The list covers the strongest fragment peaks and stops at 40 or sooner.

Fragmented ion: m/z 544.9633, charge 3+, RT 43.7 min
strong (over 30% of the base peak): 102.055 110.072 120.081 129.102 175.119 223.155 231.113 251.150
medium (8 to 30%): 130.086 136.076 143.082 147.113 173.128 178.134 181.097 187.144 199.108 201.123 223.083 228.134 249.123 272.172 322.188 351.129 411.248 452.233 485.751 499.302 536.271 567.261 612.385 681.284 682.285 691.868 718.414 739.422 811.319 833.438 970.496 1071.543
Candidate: HLPTLTHDELTTVR [very likely]
Mods: none; Calculated monoisotopic mass: 1631.8631 Da; Precursor mass error: +3.0 ppm; Explained intensity: 53%; Bond coverage: 6 of 13; Observed mass: 1631.868 Da; Residues whose order the peaks leave open: H1-L2, P3-L5, E9-V13
Fragment assignments:
ion	m/z
Imm-H	110.072
a2	223.155
b2	251.150
y1	175.119
Imm-E	102.055
y7	833.438
y12(2+)	691.868
TV-CO internal	173.128
y8	970.496
y9(2+)	536.271
y9	1071.543
y8(2+)	485.751
y6	718.414
PT internal	199.108
PT-H2O internal	181.097
TV internal	201.123

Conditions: Sample: Drosophila melanogaster. Digest: trypsin. The mass spectrometer used was Q Exactive, with HCD as the fragmentation method.